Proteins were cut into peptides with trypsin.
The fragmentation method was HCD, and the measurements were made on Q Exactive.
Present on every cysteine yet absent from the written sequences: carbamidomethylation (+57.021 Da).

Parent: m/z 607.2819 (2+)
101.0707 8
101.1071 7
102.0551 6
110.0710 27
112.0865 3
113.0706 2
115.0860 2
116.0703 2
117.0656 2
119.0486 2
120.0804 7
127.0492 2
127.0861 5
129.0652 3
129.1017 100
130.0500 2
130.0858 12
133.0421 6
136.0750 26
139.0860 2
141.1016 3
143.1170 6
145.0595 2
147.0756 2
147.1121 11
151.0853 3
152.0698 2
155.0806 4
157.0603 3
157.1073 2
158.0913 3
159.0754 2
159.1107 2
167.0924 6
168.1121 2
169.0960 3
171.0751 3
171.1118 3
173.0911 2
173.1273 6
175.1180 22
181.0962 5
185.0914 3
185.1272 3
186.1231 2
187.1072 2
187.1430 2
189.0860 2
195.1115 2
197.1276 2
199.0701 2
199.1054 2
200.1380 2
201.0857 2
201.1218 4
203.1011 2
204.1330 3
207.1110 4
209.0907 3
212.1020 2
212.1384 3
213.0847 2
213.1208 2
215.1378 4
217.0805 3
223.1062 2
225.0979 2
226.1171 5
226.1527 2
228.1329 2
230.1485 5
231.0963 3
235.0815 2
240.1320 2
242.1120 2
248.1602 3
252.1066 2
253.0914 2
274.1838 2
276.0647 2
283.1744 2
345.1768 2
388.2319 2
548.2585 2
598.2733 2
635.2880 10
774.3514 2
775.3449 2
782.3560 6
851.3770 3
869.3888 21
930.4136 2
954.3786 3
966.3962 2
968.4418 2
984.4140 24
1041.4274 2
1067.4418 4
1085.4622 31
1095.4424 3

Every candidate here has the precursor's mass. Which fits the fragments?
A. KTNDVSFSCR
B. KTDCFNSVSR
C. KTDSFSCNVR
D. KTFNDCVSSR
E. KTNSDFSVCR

KTDSFSCNVR, candidate C. Matching the b and y ions to the spectrum gives 4 for A, 6 for B, 11 for C, 4 for D and 4 for E.

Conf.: confident, 99%
Interpreted peaks: a1 101.1071; imm(R-NH3) 112.0865; imm(F) 120.0804; imm(C(cam)) 133.0421; y1-H2O 157.1073; y1-NH3 158.0913; y1 175.1180; b2-H2O 212.1384; b2-NH3 213.1208; b2 230.1485; y2 274.1838; b3 345.1768; y3 388.2319; y4 548.2585; precursor-H2O++ 598.2733; y5 635.2880; y6 782.3560; y7-H2O 851.3770; y7 869.3888; y8-H2O 966.3962; y8 984.4140; y9-H2O 1067.4418; y9 1085.4622